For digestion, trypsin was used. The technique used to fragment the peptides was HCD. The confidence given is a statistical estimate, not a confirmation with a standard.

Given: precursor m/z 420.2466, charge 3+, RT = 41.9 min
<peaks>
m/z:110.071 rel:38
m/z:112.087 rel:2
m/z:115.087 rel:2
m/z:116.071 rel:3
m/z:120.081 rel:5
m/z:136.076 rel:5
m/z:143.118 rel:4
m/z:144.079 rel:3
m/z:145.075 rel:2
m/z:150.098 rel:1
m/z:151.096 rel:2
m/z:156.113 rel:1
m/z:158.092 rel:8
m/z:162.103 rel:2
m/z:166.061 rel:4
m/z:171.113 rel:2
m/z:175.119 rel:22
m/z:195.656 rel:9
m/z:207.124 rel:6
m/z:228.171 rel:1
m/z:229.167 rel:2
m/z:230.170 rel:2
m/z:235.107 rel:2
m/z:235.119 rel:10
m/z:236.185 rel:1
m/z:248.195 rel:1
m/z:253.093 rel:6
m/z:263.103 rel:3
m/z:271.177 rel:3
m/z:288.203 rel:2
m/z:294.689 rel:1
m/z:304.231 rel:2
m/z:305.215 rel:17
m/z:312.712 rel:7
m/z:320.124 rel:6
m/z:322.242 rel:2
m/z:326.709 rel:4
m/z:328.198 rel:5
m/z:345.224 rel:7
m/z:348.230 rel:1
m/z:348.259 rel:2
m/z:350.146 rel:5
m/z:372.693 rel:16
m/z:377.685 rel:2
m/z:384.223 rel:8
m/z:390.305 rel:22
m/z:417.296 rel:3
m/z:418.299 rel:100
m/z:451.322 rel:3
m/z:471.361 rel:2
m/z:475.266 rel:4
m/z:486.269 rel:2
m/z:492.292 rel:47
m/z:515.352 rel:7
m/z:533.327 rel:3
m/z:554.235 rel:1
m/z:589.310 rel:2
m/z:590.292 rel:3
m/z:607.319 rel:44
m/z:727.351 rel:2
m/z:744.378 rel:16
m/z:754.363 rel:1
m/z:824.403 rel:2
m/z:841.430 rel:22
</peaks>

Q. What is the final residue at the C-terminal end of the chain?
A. R (arginine).

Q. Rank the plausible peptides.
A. [TMTpro]-IPHDFGLR (very high, 99%)

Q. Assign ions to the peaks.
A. 175.119 y1; 288.203 y2; 345.224 y3; 492.292 y4; 607.319 y5; 744.378 y6; 372.693 y6^2; 841.430 y7; 418.299 b1; 515.352 b2; 326.709 b3^2; 384.223 b4^2; 486.269 b6^2; 158.092 y1-NH3; 271.177 y2-NH3; 328.198 y3-NH3; 475.266 y4-NH3; 589.310 y5-H2O; 590.292 y5-NH3; 727.351 y6-NH3; 824.403 y7-NH3; 390.305 a1; 143.118 internal GL-CO; 171.113 internal GL; 207.124 internal PH-CO; 235.107 internal DF-CO; 235.119 internal PH; 253.093 internal HD; 263.103 internal DF; 320.124 internal DFG; 350.146 internal PHD; 554.235 internal PHDFG; 110.071 Imm-H; 112.087 Imm-R-NH3; 120.081 Imm-F; 305.215 tag ion

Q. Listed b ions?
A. b1, b2, b3, b4 and b6.

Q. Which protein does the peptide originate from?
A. Poly [ADP-ribose] polymerase 2 (PARP2, Q9UGN5), residues 309 to 316.